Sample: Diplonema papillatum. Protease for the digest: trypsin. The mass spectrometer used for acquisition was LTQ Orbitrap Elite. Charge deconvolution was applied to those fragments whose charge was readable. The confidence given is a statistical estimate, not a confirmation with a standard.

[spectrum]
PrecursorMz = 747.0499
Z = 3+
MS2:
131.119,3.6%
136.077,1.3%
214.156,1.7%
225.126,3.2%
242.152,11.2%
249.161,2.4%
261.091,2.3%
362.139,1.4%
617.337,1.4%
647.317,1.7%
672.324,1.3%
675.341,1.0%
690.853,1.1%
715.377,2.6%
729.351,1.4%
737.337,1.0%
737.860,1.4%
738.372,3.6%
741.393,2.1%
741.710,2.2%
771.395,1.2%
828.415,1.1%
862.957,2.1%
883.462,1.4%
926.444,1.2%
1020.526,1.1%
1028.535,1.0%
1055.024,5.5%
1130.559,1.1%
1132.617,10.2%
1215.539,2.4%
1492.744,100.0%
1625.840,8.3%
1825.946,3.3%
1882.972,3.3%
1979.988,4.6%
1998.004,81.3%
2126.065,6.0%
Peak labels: 883.46 y8+, 1020.53 y9+ +H, 1625.84 y14+, 862.96 y15++ +V, 1825.95 y16+ +T, 1882.97 y17+ +G, 1998.00 y18+ +N(deam), 2126.07 y19+ +Q, 242.15 b2+ +IQ, 1979.99 y18-H2O+, 1055.02 y19-NH3++, 225.13 b2-NH3+, 738.37 b13-H2O++, 214.16 a2+, 136.08 imm Y
Ranked matches:
  IQN(deam)GTVSEYLIHHNAETLAK - 0.90
Mods: deamidation on N3
Precursor mass error: -0.1 ppm
Intensity explained: 49%
Bonds covered: 8 of 19
Source protein: Fructose-bisphosphate aldolase (ald, E0D6T1)
Neutral mass: 2238.128 Da
Residues the ladder does not order: S7-I11, H13-K20